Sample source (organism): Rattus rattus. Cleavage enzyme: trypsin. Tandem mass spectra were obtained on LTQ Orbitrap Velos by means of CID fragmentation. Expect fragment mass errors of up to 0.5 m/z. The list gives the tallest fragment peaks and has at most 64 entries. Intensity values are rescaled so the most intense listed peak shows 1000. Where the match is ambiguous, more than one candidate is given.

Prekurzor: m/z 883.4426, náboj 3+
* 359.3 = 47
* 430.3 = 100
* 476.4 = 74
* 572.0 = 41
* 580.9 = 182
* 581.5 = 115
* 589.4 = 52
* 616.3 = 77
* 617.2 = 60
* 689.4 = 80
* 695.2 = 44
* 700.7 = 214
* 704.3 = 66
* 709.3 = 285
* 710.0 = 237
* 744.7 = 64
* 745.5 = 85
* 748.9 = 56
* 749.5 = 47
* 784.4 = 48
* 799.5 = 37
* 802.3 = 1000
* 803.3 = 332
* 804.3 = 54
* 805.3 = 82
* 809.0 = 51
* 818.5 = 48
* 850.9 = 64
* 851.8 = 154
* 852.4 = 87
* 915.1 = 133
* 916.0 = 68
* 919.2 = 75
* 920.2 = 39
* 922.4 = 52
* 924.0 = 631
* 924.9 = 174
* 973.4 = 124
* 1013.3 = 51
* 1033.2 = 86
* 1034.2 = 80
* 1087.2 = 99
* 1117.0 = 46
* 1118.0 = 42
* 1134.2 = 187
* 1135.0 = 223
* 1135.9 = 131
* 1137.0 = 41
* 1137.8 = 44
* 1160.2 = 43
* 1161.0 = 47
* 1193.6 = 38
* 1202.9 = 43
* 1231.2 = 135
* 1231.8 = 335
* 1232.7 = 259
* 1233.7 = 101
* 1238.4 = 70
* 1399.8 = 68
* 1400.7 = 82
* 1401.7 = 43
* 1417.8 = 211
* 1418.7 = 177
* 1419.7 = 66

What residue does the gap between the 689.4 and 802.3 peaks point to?
The difference is 112.9, which corresponds to leucine or isoleucine (L/I), residue mass 113.1.

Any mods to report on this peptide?
Yes, an iTRAQ 8-plex tag on the N-terminus and oxidation on M8.

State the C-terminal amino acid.
R = arginine.

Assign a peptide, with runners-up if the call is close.
[iTRAQ8plex]-TGPEIPNM[Oxidation]APSVTNNTDLTEAR - 0.99

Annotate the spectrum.
476.4 (y4), 589.4 (y5), 704.3 (y6), 805.3 (y7), 919.2 (y8), 1417.8 (y13), 709.3 (y13++), 744.7 (y14++), 818.5 (y15++), 924.0 (y17++), 689.4 (b4), 802.3 (b5), 580.9 (b8++), 1231.8 (b9), 922.4 (b15++), 973.4 (b16++), 1087.2 (b18++), 1137.8 (b19++), 1400.7 (y13-NH3), 915.1 (y17-H2O++), 784.4 (b5-H2O), 748.9 (b12-H2O++), 799.5 (b13-H2O++), 803.3 (b5 isotope), 920.2 (y8 isotope), 1232.7 (b9 isotope), 1401.7 (y13-NH3 isotope), 1418.7 (y13 isotope)

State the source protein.
Golgin subfamily A member 1 (Golga1, A6JEW1, Rattus norvegicus), residues 661 to 682.

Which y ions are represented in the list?
y4, y5, y6, y7, y8, y13, y14, y15 and y17.

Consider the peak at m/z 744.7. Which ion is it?
m/z: 744.7 | Ion: y14++ | Description: the last 14 residues (APSVTNNTDLTEAR), charge 2+

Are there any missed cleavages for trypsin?
No missed cleavages.